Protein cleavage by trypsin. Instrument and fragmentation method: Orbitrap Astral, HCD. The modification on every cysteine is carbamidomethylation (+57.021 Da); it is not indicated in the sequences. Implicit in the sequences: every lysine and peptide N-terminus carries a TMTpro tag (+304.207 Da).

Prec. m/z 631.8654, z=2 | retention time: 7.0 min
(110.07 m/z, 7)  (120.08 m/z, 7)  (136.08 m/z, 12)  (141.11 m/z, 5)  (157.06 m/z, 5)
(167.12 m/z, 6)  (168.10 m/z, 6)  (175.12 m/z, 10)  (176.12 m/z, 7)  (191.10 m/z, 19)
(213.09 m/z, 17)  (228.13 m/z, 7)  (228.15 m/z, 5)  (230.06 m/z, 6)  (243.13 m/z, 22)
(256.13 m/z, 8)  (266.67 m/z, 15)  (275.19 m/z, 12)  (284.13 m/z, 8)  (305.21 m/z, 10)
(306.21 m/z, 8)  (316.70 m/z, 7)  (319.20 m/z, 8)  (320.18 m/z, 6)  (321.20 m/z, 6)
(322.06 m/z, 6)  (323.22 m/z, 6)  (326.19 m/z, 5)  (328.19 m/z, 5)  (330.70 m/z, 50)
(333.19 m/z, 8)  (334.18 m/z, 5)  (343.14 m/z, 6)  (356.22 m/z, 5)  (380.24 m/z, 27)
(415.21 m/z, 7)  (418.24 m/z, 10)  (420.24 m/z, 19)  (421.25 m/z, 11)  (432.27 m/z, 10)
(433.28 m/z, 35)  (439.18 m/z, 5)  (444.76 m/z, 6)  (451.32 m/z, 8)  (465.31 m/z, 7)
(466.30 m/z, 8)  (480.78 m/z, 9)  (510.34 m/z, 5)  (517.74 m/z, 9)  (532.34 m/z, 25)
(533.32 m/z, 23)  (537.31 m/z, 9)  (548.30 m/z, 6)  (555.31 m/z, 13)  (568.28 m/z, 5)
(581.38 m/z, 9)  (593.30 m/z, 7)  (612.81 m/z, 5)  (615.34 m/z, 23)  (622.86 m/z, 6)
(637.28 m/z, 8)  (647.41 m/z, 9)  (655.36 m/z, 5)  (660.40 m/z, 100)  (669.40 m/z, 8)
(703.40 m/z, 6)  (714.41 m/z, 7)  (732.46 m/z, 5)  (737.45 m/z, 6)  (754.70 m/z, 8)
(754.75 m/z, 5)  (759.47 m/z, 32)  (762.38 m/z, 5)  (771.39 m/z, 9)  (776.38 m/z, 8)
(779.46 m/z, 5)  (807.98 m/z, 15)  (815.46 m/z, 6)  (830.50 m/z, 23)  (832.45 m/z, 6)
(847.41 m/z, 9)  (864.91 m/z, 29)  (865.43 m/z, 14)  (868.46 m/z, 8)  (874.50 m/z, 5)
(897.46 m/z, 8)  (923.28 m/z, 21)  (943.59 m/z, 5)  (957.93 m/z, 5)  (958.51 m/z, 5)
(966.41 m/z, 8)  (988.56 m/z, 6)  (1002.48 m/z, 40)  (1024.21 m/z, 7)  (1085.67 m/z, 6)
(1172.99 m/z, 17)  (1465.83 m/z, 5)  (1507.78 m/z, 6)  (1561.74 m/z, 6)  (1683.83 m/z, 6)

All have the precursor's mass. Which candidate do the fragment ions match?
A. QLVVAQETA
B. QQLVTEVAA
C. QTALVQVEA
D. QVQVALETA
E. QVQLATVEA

Answer: D (QVQVALETA). Series b and y, matched ions: 3 for A, 1 for B, 1 for C, 7 for D and 3 for E.

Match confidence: 99%
Peak labels: 191.10 [y2], 305.21 [intact tag], 415.21 [y4-H2O], 433.28 [b1], 532.34 [b2], 622.86 [p-H2O++], 660.40 [b3], 759.47 [b4], 830.50 [b5], 943.59 [b6]